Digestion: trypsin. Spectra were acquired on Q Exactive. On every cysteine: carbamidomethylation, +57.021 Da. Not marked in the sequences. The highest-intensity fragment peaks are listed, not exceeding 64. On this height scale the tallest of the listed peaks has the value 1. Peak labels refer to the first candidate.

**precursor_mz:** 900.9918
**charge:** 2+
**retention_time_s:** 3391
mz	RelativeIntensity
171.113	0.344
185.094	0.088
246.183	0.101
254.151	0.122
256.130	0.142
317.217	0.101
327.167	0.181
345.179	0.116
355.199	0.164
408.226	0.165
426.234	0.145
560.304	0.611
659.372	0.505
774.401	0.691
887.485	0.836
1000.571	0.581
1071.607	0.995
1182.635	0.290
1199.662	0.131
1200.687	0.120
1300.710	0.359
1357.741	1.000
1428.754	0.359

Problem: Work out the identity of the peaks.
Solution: 1357.741 = y14, 1071.607 = y11, 887.485 = y9, 774.401 = y8, 560.304 = y6, 1000.571 = y10, 659.372 = y7, 1300.710 = y13, 1428.754 = y15, 171.113 = b2, 1182.635 = y12-NH3, 355.199 = b4-H2O, 426.234 = b5-H2O, 1199.662 = y12, 254.151 = b3-H2O, 345.179 = int ATTA, 246.183 = y2, 317.217 = y3

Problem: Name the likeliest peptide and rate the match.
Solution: VATTAGTQALIDVGADAVK (confidence 0.99)

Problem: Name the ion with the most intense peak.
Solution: The ion y14 gives the peak at m/z 1357.741; it corresponds to the last 14 residues (GTQALIDVGADAVK), charge 1+.